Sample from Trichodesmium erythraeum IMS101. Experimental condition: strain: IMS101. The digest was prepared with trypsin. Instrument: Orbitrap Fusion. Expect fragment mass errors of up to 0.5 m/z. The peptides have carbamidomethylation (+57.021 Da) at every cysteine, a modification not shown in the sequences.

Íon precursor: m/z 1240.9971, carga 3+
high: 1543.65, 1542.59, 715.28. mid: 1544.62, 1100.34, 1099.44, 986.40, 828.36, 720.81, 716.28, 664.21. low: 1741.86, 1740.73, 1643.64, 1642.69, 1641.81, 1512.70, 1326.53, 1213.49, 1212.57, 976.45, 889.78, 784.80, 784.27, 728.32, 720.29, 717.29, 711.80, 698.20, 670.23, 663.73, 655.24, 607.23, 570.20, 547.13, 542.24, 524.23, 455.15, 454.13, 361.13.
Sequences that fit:
  LAVGSHYSGNLINLAGATGLAVVPLNENFIPAGESVR, 90%
Modifications: none
Molecular formula: C166H266N46O51
Intensity explained: 78%
Bonds covered: 14 of 36
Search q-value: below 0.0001
Source protein: Molybdopterin molybdenumtransferase (Tery_0767, Q117Y0)
Position in protein: 370-406
Organism: Trichodesmium erythraeum
Precursor neutral mass: 3719.969 Da
Peaks accounted for: y7 at 715.28 | y14 at 1542.59 | y14 M+1 at 1543.65 | y7 M+1 at 716.28 | b11 at 1099.44 | b13 2+ at 664.21 | b14 2+ at 720.81 | b11 M+1 at 1100.34 | y8 at 828.36 | b10 at 986.40 | y7-NH3 at 698.20 | b12 at 1212.57 | b7 at 728.32 | b12 M+1 at 1213.49 | b16 2+ at 784.80 | b13 at 1326.53 | y5 at 547.13 | b12 2+ at 607.23 | y15 at 1641.81 | y3 at 361.13 | y15 M+1 at 1642.69 | b19-H2O 2+ at 889.78 | y16 at 1740.73 | y16 M+1 at 1741.86